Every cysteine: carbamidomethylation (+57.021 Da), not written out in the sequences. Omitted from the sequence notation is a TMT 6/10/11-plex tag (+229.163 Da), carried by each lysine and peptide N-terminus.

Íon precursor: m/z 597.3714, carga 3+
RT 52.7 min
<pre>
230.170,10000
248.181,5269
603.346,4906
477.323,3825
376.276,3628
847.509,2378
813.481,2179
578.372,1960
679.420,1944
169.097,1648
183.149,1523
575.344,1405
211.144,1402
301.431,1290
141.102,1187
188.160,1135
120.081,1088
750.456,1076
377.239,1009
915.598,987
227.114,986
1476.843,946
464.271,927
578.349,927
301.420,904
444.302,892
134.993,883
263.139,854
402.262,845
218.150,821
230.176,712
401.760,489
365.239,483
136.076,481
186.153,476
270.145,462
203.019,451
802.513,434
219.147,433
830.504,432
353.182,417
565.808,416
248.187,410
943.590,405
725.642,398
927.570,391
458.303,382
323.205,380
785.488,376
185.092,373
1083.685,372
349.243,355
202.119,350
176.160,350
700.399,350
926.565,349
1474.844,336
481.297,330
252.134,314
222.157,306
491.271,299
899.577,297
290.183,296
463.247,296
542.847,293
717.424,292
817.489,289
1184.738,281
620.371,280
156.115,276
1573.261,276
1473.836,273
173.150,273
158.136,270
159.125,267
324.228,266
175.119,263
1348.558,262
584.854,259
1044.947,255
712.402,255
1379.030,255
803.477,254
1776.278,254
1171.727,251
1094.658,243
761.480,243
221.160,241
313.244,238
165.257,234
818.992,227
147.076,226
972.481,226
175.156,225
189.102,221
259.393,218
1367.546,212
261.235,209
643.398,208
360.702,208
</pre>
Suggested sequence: FSRPLLPATTTK (very strong, 99%)
Modified residues: only the fixed ones
Chemical formula: C77[13C]8H142N18[15N]2O21
Precursor mass error: +3.1 ppm
Matched intensity: 50%
Bonds covered: 11 of 11
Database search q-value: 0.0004
Protein match: PH and SEC7 domain-containing protein 3 (Psd3, Q2PFD7)
Taxon: Mus musculus
Order not shown by the fragments: none
Interpreted peaks:
* 376.28 = y1 +K
* 477.32 = y2 +T
* 578.37 = y3 +T
* 679.42 = y4 +T
* 750.46 = y5 +A
* 847.51 = y6 +P
* 377.24 = b1 +F
* 464.27 = b2 +S
* 620.37 = b3 +R
* 717.42 = b4 +P
* 830.50 = b5 +L
* 943.59 = b6 +L
* 603.35 = b3-17
* 700.40 = b4-17
* 813.48 = b5-17
* 926.57 = b6-17
* 1094.66 = b8-17
* 349.24 = a1
* 802.51 = a5
* 915.60 = a6
* 252.13 = internal-PAT-18
* 270.15 = internal-PAT
* 324.23 = internal-PLL
* 120.08 = imm F
* 230.17 = cleaved tag
* 927.57 = b6-17 isotope

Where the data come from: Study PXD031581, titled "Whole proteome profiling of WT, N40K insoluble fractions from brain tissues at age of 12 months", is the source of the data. Origin (species): Mus musculus. Conditions of this sample: run type: fraction series; material: hippocampus; time: 12 months of age; extract: RIPA-insoluble fraction (8 M urea, 2% SDS); tmt mix: wild type and N40K transgenic; fraction: 34. Proteins were digested with trypsin. The fragmentation method was HCD, and the measurements were made on Q Exactive HF.